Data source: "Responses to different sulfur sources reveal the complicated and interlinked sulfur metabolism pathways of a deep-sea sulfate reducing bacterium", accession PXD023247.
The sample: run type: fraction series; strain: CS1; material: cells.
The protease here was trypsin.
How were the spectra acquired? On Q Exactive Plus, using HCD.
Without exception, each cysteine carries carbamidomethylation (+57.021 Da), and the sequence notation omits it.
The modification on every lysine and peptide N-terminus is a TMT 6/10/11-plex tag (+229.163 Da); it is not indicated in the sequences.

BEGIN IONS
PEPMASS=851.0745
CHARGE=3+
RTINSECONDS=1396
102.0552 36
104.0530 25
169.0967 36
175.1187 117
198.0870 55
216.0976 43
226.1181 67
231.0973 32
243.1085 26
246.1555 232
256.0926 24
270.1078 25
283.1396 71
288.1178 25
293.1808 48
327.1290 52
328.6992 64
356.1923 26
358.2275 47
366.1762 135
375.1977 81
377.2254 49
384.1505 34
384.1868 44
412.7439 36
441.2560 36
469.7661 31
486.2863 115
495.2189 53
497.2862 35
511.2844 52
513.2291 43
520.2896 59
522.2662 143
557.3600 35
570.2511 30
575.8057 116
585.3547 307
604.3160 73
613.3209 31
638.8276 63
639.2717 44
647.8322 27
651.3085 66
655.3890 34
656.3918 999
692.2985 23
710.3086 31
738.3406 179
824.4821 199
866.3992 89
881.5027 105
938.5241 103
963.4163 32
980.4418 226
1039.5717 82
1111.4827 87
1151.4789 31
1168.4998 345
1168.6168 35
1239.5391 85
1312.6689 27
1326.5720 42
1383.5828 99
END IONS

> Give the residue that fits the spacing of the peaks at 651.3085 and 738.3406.
The peaks are 87.0321 apart, matching serine (S) with residue mass 87.0320.

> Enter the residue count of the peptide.
Residue count: 23.

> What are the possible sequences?
QQVAPAGGTEGSAGMNQSEFEAR [almost certain, 99%]

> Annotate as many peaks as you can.
y_1 +R 175.12
y_2 +A 246.16
y_3 +E 375.20
y_4 +F 522.27
y_5 +E 651.31
y_6 +S 738.34
y_7 +Q 866.40
y_8 +N 980.44
y_9 +M 1111.48
y_10 +G 1168.50
y_11 +A 1239.54
y_12 +S 1326.57
y_13 +G 1383.58
y_13(2+) 692.30
b_1 +Q 358.23
b_2 +Q 486.29
b_3 +V 585.35
b_4 +A 656.39
b_6 +PA 824.48
b_7 +G 881.50
b_8 +G 938.52
b_9 +T 1039.57
b_10 +E 1168.62
b_12 +GS 1312.67
y_8-NH3 963.42
y_10-NH3 1151.48
a_3 557.36
int. AP 169.10
int. QS-H2O 198.09
int. QS 216.10
int. PAG 226.12
int. TE 231.10
int. NQ 243.11
int. GTE-H2O 270.11
int. PAGG 283.14
int. GTE 288.12
int. PAGGT 384.19
int. PAGGTE 513.23
immonium E 102.06
immonium M 104.05

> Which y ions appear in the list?
y1, y2, y3, y4, y5, y6, y7, y8, y9, y10, y11, y12 and y13.